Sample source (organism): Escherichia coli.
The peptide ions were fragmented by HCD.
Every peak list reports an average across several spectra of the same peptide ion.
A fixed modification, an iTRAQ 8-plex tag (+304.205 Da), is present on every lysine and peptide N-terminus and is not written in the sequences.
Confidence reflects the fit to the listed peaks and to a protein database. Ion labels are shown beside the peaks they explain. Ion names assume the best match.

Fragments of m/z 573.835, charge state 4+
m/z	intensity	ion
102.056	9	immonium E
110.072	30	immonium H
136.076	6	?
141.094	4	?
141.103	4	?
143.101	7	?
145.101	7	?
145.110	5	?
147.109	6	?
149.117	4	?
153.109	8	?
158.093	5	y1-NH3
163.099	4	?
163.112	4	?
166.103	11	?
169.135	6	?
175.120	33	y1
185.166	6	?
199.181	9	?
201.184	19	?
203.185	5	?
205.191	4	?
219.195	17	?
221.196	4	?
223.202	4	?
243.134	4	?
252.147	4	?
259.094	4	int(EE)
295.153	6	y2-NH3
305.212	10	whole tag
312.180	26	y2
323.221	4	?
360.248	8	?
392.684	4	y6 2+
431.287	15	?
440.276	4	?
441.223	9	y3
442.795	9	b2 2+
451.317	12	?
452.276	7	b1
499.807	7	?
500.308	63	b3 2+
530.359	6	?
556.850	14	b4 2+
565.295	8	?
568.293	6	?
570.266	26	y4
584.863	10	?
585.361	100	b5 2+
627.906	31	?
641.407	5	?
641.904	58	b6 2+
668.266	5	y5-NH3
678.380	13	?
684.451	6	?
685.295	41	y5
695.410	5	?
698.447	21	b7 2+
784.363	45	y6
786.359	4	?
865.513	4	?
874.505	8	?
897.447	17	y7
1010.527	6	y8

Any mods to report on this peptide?
None.

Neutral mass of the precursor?
With 1.00728 as the proton mass, (m/z − 1.00728) × 4 = 2291.311 Da.

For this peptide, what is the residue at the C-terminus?
Arginine, i.e. R.

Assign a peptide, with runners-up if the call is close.
FKDLGLLIVDEEHR (confident, 99%)